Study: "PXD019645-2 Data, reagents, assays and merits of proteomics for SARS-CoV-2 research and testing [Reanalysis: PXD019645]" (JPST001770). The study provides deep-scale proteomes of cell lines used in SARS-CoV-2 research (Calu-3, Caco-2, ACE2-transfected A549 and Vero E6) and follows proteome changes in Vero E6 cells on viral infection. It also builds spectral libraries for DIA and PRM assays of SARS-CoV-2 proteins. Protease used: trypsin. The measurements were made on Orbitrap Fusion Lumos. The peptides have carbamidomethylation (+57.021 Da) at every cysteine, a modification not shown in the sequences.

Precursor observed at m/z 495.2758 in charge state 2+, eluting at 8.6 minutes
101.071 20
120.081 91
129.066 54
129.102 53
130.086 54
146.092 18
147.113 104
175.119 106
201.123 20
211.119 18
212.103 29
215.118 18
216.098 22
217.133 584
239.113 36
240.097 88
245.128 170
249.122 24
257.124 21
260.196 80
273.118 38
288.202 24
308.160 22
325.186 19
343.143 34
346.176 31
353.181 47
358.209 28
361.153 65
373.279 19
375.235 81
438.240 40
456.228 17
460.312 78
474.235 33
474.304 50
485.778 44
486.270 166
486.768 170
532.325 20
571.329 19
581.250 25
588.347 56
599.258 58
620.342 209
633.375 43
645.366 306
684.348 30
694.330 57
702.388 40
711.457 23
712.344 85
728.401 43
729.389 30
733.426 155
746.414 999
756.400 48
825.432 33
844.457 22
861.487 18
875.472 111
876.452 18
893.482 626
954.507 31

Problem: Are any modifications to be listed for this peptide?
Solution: No.

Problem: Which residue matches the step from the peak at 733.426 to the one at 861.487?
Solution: Spacing 128.061 -> glutamine (Q), residue mass 128.059.

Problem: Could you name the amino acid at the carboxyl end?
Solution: K (lysine).

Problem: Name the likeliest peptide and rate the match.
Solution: QQICSLLK (99%)

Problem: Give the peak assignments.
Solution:
mz,ion
147.11,y1 +K
260.20,y2 +L
373.28,y3 +L
460.31,y4 +S
620.34,y5 +C
733.43,y6 +I
861.49,y7 +Q
257.12,b2 +QQ
129.10,y1-H2O
130.09,y1-NH3
358.21,y6-H2O(2+)
844.46,y7-NH3
239.11,b2-H2O
240.10,b2-NH3
353.18,b3-NH3
599.26,b5-H2O
712.34,b6-H2O
825.43,b7-H2O
101.07,a1
486.27,prec-H2O(2+)
343.14,internal ICS-H2O
361.15,internal ICS
474.24,internal ICSL
486.77,prec-H2O(2+) iso1

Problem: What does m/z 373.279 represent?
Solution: What appears at m/z 373.279 is y3, namely the last 3 residues (LLK), charge 1+.

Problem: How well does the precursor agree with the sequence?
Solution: Calculated m/z 495.2761 implies an error of -0.5 ppm.

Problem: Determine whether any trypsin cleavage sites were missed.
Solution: There are none.